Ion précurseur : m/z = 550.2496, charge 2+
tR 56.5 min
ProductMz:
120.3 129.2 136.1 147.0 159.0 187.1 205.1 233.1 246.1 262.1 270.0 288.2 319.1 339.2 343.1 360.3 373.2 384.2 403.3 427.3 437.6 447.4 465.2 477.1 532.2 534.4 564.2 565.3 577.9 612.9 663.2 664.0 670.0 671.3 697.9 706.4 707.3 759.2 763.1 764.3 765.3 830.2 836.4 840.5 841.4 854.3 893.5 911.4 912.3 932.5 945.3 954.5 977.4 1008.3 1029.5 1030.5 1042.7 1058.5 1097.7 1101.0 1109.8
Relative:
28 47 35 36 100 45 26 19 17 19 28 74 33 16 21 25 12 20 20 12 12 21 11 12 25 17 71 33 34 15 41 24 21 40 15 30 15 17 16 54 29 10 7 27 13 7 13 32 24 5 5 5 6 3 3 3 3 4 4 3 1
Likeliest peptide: GMFTMEDLR
Certainty: secure
Mods: none
Formula: C46H74N12O15S2
Calculated mass: 1098.4838 Da
Error: +0.8 ppm
Explained intensity: 22%
Bonds covered: 6 of 8
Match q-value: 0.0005
Precursor neutral mass: 1098.485 Da
Fragment matches:
- 288.2: y2
- 403.3: y3
- 532.2: y4
- 663.2: y5
- 764.3: y6
- 911.4: y7
- 270.0: y2-H2O
- 765.3: y6 M+1

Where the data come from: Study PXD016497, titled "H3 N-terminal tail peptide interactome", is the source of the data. The analysed material came from Xenopus laevis. Recorded for this sample: material: egg extract; extract: biotinylated H3.3 N-terminal tail peptide pull-down, streptavidin beads. Enzymatic digestion was performed using trypsin. Note that the data were acquired on Orbitrap Fusion with HCD fragmentation. Low-resolution MS/MS; allow 0.5 m/z on fragment masses.